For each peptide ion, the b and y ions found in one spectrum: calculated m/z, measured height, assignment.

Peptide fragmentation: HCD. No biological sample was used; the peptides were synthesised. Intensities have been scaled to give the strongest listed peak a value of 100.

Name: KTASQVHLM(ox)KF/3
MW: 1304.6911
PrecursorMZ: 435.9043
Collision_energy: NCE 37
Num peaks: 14
166.086 100 y1+
230.150 17 b2+
294.181 67 y2+
346.183 8 y5++
376.706 25 b7++
433.248 12 b8++
441.217 42 y3+
516.278 17 b5+
554.301 25 y4+
615.346 17 b6+
691.360 54 y5+
790.428 21 y6+
918.487 12 y7+
1005.519 25 y8+

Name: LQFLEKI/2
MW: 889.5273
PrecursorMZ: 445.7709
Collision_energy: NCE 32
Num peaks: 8
132.102 25 y1+
242.150 100 b2+
260.197 72 y2+
380.224 16 b6++
389.239 33 y3+
649.392 54 y5+
759.440 12 b6+
777.451 14 y6+

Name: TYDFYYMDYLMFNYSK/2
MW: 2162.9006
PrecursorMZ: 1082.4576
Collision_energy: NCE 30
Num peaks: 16
147.113 6 y1+
234.145 18 y2+
265.118 39 b2+
380.145 100 b3+
397.208 18 y3+
511.251 31 y4+
527.214 16 b4+
658.320 42 y5+
690.277 9 b5+
789.360 38 y6+
902.444 14 y7+
1065.507 18 y8+
1180.534 21 y9+
1311.575 20 y10+
1474.638 22 y11+
1637.701 6 y12+

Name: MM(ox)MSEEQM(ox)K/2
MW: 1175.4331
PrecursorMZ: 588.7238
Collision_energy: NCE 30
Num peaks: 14
147.113 8 y1+
279.083 89 b2+
294.148 15 y2+
410.124 12 b3+
422.207 7 y3+
449.686 2 y7++
497.156 2 b4+
523.204 19 y8++
551.249 13 y4+
680.292 13 y5+
767.324 51 y6+
883.299 1 b7+
898.365 100 y7+
1045.400 13 y8+

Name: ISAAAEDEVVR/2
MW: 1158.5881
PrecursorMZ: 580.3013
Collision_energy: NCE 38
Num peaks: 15
175.119 72 y1+
201.123 53 b2+
272.160 21 b3+
274.187 19 y2+
343.198 6 b4+
373.256 33 y3+
409.206 1 y7++
502.298 91 y4+
617.325 60 y5+
658.304 1 b7+
746.368 61 y6+
817.405 100 y7+
888.442 77 y8+
959.479 78 y9+
1046.511 93 y10+

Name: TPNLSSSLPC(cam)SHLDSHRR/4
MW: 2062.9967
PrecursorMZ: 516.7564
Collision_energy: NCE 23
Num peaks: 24
175.119 1 y1+
199.108 3 b2+
278.159 7 y4++
313.151 1 b3+
422.204 50 y10+++
426.235 4 b4+
459.898 2 y11+++
460.744 2 y7++
504.260 6 y8++
513.267 2 b5+
517.920 3 y13+++
546.930 8 y14+++
584.275 10 y9++
584.625 1 y15+++
622.639 2 y16+++
632.802 100 y10++
654.990 2 y17+++
687.331 14 b7+
689.344 3 y11++
732.860 3 y12++
755.354 3 b14++
776.376 2 y13++
800.415 5 b8+
819.892 5 y14++

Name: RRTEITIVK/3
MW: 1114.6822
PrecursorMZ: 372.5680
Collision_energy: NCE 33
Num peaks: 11
147.113 24 y1+
246.181 6 y2+
272.154 21 b4++
328.696 12 b5++
379.219 100 b6++
414.257 5 b3+
435.761 32 b7++
460.313 1 y4+
485.296 4 b8++
757.432 3 b6+
870.516 3 b7+

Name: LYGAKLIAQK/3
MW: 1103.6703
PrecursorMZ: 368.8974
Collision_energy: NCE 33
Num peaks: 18
147.113 100 y1+
275.171 28 y2+
277.155 8 b2+
286.692 2 y5++
334.176 11 b3+
346.208 92 y3+
350.739 21 y6++
386.258 8 y7++
405.213 4 b4+
414.769 34 y8++
459.293 64 y4+
496.300 14 y9++
533.308 30 b5+
572.377 69 y5+
646.392 16 b6+
700.472 21 y6+
771.509 5 y7+
828.530 14 y8+